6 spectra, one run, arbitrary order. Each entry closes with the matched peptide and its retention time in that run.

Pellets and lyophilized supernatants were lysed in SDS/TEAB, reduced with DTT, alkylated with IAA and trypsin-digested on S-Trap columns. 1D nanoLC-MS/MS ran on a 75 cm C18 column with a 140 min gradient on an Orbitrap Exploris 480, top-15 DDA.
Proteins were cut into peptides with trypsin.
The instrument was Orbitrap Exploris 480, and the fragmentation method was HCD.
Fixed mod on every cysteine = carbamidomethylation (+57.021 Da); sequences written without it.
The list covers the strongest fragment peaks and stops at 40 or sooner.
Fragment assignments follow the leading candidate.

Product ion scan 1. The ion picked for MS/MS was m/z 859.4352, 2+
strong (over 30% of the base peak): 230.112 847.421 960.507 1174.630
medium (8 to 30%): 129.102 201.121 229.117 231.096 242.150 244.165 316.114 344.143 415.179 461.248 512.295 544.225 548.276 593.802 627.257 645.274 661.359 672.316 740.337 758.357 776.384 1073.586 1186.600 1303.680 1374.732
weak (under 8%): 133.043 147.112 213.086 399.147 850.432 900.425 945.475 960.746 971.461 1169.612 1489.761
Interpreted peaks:
- y4, 461.248
- y5 +S, 548.276
- y6 +I, 661.359
- y7 +D, 776.384
- y8 +A, 847.421
- y9 +I, 960.507
- y10 +I, 1073.586
- y11 +T, 1174.630
- y12 +E, 1303.680
- y13 +A, 1374.732
- y14 +D, 1489.761
- b2 +DI, 229.117
- b3 +D, 344.143
- b4 +A, 415.179
- b5 +E, 544.225
- b6 +T, 645.274
- b7 +I, 758.357
- b6-H2O, 627.257
- b7-H2O, 740.337
- a2, 201.121
- precursor-H2O++, 850.432
- int. ET-H2O, 213.086
- int. ET, 231.096
- int. DAE, 316.114
ID: DIDAETIIADISNATR
Conf.: confident, 99%
Recorded at 117.0 min

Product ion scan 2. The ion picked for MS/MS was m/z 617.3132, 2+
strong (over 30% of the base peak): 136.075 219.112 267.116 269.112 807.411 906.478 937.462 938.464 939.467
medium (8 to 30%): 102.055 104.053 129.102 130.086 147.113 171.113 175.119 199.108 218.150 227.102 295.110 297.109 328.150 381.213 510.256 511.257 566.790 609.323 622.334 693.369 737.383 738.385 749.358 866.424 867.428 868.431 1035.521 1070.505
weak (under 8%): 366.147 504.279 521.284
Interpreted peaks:
- y1 +R, 175.119
- y4 +AQF, 521.284
- y5 +T, 622.334
- y6 +A, 693.369
- y7 +N, 807.411
- y8 +V, 906.478
- y9 +E, 1035.521
- y10++ +P, 566.790
- b2 +TP, 199.108
- b3 +E, 328.150
- a2, 171.113
- immonium E, 102.055
ID: TPEVNATAQFR
Conf.: confident, 99%
Further peaks fit a co-eluting peptide: YMAEGAVEYAK, 2+, precursor 616.29. Ions: y1 147.113, y2 218.150, b2 295.110, b3 366.147, y3 381.213, y4 510.256, y5 609.323, y7 737.383, y8 866.424, y9 937.462
Recorded at 50.7 min

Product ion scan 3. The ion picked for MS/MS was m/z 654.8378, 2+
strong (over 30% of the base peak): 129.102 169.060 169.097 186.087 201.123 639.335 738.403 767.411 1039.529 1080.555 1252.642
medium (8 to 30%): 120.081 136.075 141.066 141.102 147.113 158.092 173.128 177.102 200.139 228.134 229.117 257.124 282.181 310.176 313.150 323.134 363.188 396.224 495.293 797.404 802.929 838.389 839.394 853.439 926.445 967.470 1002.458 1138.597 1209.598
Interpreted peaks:
- y1 +K, 147.113
- y3 +SE, 363.188
- y5 +YL, 639.335
- y6 +V, 738.403
- y9 +DNI, 1080.555
- y10 +E, 1209.598
- b2 +VE, 229.117
- y1-H2O, 129.102
- a2, 201.123
- immonium Y, 136.075
ID: VEDNIVYLSEK
Conf.: confident, 99%
Further peaks fit a co-eluting peptide: ANATAPAINVLETEKEYK, 3+, precursor 654.68. Ions: b2 186.087, b3 257.124, y2 310.176, y6 797.404, y7 926.445, y8 1039.529, y9 1138.597, y10 1252.642
Recorded at 61.8 min

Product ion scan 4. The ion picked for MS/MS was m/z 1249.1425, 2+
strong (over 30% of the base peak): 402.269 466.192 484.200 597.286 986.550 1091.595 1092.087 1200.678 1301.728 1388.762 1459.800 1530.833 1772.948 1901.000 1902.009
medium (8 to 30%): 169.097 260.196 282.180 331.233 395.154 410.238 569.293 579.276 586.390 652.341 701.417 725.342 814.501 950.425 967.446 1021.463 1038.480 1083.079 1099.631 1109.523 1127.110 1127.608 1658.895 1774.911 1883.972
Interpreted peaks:
- y2 +LK, 260.196
- y3 +A, 331.233
- y4 +A, 402.269
- y6 +AL, 586.390
- y7 +D, 701.417
- y8 +I, 814.501
- y10 +GD, 986.550
- y11 +L, 1099.631
- y12 +T, 1200.678
- y13 +T, 1301.728
- y14 +S, 1388.762
- y15 +A, 1459.800
- y16 +A, 1530.833
- y17 +Q, 1658.895
- y18 +N, 1772.948
- y19 +Q, 1901.000
- y22++ +PAI, 1091.595
- y23++ +A, 1127.110
- b5, 484.200
- b6 +I, 597.286
- b7 +Q, 725.342
- b9 +NQ, 967.446
- b10 +A, 1038.480
- b11 +A, 1109.523
- y19-NH3, 1883.972
- y22-NH3++, 1083.079
- b4-H2O, 395.154
- b5-H2O, 466.192
- b6-H2O, 579.276
- b9-NH3, 950.425
- b10-NH3, 1021.463
- a6, 569.293
- int. AP, 169.097
- int. PAI, 282.180
- int. PAIQ, 410.238
- int. PAIQNQ, 652.341
- y23++ 13C, 1127.608
- y19 13C, 1902.009
ID: EDAPAIQNQAASTTLGDIDALAALK
Conf.: confident, 99%
Recorded at 106.2 min

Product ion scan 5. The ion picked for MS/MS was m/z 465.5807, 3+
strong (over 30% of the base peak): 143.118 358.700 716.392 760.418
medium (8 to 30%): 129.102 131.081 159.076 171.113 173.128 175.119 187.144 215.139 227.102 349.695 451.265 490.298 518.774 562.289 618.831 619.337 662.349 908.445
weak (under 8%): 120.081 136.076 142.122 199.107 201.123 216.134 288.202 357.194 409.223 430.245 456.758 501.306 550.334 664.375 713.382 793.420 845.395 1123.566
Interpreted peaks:
- y1 +R, 175.119
- y2 +L, 288.202
- y3 +Y, 451.265
- y4 +V, 550.334
- y5 +N, 664.375
- y6 +E, 793.420
- y7 +D, 908.445
- y8++ +K, 518.774
- y9 +S, 1123.566
- y9++, 562.289
- y10++ +L, 618.831
- y11++ +S, 662.349
- b2 +AS, 159.076
- b8, 845.395
- a2, 131.081
- immonium Y, 136.076
ID: ASLSKDENVYLR
Conf.: confident, 99%
Recorded at 46.6 min

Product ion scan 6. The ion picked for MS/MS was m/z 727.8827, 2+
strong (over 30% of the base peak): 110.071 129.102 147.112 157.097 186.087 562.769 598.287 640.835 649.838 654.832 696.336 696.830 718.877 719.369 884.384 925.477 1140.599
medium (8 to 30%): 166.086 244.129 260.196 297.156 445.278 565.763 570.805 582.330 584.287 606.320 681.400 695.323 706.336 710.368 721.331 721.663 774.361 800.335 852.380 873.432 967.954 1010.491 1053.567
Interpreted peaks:
- y1 +K, 147.112
- y2 +I, 260.196
- y4 +NA, 445.278
- y5 +H, 582.330
- y6 +V, 681.400
- y8 +ED, 925.477
- y9 +K, 1053.567
- y10 +S, 1140.599
- y10++, 570.805
- y11++ +A, 606.320
- y12++ +S, 649.838
- b2 +GV, 157.097
- b3 +S, 244.129
- b8, 774.361
- b9 +V, 873.432
- b10 +H, 1010.491
- b11++ +N, 562.769
- b12++ +A, 598.287
- b13++ +I, 654.832
- y12-H2O++, 640.835
- b4-H2O, 297.156
- a2, 129.102
- precursor-H2O++, 718.877
- precursor-NH3++, 719.369
- int. NA, 186.087
- immonium H, 110.071
ID: GVSASKEDVHNAIK
Conf.: confident, 99%
Recorded at 35.2 min